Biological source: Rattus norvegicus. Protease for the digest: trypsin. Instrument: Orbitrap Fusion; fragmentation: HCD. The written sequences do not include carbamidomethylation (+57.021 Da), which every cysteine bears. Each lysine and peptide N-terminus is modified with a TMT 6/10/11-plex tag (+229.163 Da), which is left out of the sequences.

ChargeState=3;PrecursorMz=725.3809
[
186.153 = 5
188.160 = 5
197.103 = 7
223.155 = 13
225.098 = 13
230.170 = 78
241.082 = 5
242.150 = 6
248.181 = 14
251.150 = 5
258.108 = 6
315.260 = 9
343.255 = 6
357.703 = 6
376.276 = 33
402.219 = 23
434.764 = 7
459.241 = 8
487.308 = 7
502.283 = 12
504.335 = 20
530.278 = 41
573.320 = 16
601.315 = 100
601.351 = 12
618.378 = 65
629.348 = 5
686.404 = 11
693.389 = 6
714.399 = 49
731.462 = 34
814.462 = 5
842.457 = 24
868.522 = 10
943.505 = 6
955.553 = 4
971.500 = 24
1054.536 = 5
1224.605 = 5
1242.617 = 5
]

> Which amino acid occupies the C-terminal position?
The residue is lysine (K).

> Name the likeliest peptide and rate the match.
{"GDGAALQEM(ox)TSHINQK": "99%"}

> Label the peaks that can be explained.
[(376.28, "y1"), (504.34, "y2"), (618.38, "y3"), (731.46, "y4"), (868.52, "y5"), (434.76, "y5++"), (955.55, "y6"), (402.22, "b2"), (459.24, "b3"), (530.28, "b4"), (601.32, "b5"), (714.40, "b6"), (842.46, "b7"), (971.50, "b8"), (487.31, "y2-NH3"), (601.35, "y3-NH3"), (1054.54, "b9-CH4SO"), (1242.62, "b11-CH4SO"), (502.28, "a4"), (573.32, "a5"), (686.40, "a6"), (814.46, "a7"), (943.51, "a8"), (197.10, "int. SH-CO"), (223.16, "int. HI-CO"), (225.10, "int. SH"), (242.15, "int. LQ"), (251.15, "int. HI"), (258.11, "int. QE"), (230.17, "tag ion")]